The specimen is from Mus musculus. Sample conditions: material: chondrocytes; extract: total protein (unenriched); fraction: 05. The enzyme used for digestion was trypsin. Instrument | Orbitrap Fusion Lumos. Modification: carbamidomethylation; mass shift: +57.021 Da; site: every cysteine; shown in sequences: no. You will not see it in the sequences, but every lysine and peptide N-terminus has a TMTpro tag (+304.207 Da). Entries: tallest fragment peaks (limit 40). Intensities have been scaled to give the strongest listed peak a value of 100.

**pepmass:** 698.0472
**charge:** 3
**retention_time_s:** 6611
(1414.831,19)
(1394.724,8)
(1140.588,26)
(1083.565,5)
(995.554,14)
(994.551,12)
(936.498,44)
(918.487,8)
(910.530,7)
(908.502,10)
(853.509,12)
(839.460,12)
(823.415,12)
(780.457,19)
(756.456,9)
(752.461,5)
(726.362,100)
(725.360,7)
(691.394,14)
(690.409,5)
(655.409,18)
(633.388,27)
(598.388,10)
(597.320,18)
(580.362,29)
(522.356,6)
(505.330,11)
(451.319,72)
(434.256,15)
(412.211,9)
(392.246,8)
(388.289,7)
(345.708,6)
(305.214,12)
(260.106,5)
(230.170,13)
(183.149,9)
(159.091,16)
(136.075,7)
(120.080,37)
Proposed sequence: EYEPIFGLMQEK
Posterior probability: 0.99
Could also be: none close
Mods: only the fixed ones
Precursor mass error: -0.5 ppm
Backbone bonds with an ion: 10 of 11
Protein: DNA (cytosine-5)-methyltransferase 1 (Dnmt1, P13864)
Residues whose order the peaks leave open: M9-Q10
Labelled peaks:
b3: 726.362
y1: 451.319
b5: 936.498
immonium F: 120.080
y2: 580.362
b7: 1140.588
b2: 597.320
b1: 434.256
y3-NH3: 691.394
tag ion: 305.214
y4: 839.460
b4: 823.415
a5: 908.502
b5-H2O: 918.487
immonium Y: 136.075
y3-H2O(2+): 345.708
internal-MQ: 260.106
b6: 1083.565
y3-H2O: 690.409